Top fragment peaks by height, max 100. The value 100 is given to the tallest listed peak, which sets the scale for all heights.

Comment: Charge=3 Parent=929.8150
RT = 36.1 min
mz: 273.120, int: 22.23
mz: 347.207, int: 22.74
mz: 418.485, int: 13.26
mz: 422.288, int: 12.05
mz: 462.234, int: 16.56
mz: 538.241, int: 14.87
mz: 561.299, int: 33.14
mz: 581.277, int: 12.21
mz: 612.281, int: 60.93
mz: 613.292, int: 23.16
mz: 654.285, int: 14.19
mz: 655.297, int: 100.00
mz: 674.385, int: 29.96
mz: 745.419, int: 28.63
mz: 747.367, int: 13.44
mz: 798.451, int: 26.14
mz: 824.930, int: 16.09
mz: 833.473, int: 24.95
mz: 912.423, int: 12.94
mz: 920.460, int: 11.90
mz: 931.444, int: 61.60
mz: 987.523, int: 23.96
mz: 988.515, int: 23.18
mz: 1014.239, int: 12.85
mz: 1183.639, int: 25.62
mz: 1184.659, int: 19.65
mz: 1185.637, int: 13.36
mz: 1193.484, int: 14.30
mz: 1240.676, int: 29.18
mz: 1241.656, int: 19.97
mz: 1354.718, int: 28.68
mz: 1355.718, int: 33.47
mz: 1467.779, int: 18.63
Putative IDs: {"GNTYLTAAEQAQALNGPVNQAIVDTAR via the M+1 peak": "good, 85%", "anything else": "speculative, 15%"}
Mods: none; Intensity explained: 39%; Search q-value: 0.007; Measured neutral mass: 2786.423 Da (M+1 peak); Residues the ladder does not order: G1-T3, Y4-A13, P17-V18, N19-Q20, T25-R27
Assignments: 347.21 -> y(3) | 462.23 -> y(4) | 561.30 -> y(5) | 674.39 -> y(6) | 745.42 -> y(7) | 987.52 -> y(9) | 1183.64 -> y(11) | 1240.68 -> y(12) | 1354.72 -> y(13) | 1467.78 -> y(14) | 273.12 -> b(3) | 824.93 -> y(16)-H2O²⁺ | 1355.72 -> y(13) isotope

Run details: Enzyme: trypsin. MS/MS on Orbitrap Exploris 240, fragmentation by HCD.